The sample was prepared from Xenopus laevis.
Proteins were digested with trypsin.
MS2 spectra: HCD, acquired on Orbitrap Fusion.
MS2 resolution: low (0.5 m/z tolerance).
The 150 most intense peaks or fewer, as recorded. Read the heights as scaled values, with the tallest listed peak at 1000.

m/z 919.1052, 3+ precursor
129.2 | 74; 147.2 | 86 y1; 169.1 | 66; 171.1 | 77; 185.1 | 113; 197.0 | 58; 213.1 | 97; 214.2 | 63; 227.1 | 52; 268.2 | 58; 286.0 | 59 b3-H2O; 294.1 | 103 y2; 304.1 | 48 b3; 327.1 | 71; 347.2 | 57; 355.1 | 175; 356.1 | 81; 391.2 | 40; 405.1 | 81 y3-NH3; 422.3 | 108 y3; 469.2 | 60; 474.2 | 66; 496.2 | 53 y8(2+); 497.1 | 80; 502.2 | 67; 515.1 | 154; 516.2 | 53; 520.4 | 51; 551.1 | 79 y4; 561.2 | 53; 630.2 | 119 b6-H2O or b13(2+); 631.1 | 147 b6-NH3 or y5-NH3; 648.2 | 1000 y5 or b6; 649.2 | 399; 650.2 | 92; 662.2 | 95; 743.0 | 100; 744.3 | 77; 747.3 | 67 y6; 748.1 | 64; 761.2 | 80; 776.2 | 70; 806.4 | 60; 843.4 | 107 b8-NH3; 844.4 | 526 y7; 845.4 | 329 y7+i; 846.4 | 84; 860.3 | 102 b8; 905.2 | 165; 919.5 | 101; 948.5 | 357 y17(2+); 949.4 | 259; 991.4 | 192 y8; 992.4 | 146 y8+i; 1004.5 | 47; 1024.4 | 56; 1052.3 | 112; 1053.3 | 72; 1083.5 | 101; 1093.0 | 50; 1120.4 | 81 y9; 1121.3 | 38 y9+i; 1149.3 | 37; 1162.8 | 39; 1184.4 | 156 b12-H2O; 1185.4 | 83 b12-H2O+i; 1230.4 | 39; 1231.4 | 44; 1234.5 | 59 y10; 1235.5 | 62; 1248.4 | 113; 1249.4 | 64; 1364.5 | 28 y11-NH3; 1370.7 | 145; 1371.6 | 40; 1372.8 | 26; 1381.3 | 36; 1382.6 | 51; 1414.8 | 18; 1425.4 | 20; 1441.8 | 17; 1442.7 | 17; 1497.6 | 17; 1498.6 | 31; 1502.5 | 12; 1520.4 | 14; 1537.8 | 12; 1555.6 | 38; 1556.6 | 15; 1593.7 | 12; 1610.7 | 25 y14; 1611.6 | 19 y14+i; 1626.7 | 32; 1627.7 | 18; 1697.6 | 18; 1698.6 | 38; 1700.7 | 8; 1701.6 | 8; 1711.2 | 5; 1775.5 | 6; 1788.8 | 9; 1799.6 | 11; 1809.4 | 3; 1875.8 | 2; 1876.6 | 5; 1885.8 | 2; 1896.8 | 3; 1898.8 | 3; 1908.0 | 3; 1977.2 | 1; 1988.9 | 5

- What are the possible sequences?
    SSEMNVLVPTSGGDFNEFPVPEQFK (fairly high)

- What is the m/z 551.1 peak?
  m/z 551.1 is labelled y4, which refers to the last 4 residues (EQFK), charge 1+.

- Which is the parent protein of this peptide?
  Adenylyl cyclase-associated protein 1 (cap1.L, Q6DE60), residues 435 to 459 (not unique: other genes encoding it, 1).

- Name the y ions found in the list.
  y1, y2, y3, y4, y6, y7, y8, y9, y10, y14 and y17.